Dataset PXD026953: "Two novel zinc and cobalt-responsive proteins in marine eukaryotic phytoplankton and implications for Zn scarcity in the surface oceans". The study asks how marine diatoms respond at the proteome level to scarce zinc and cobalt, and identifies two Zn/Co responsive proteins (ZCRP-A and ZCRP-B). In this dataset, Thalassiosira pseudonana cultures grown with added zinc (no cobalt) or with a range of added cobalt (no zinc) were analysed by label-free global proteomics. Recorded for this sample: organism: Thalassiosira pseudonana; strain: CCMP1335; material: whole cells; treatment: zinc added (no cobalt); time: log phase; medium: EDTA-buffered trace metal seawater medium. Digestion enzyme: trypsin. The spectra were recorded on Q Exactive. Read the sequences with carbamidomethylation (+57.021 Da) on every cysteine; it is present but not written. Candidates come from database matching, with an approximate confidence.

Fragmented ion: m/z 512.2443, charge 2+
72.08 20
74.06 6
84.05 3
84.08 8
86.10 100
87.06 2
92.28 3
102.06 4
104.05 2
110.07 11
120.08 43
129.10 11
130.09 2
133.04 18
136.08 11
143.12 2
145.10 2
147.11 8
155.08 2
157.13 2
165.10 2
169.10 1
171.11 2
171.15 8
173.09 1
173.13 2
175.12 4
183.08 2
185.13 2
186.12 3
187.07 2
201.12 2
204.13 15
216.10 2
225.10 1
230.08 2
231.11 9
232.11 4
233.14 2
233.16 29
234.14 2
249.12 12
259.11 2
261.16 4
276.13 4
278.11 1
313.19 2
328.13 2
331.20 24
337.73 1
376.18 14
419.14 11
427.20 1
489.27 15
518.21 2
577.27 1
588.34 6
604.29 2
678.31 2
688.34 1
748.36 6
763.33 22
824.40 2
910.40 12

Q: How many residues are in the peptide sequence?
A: Number of residues: 9.

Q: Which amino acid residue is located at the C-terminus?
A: Lysine (K).

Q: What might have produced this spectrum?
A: IFGEMDPSK
P(correct): 0.98

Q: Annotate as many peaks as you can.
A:
147.11  y1
234.14  y2
331.20  y3
577.27  y5
763.33  y7
910.40  y8
261.16  b2
129.10  y1-18
130.09  y1-17
313.19  y3-18
233.16  a2
187.07  GE internal
84.05  immonium E-18
84.08  immonium K-17
86.10  immonium L/I
102.06  immonium E
104.05  immonium M
120.08  immonium F

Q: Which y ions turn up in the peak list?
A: y1, y2, y3, y5, y7 and y8.

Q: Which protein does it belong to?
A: Glyceraldehyde-3-phosphate dehydrogenase (gapC3, B8C247, Thalassiosira pseudonana), residues 77 to 85.

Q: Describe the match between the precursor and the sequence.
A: Error -0.2 ppm vs. calculated m/z 512.2444.

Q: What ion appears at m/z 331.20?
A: The signal at m/z 331.20 corresponds to y3, namely the last 3 residues (PSK), charge 1+.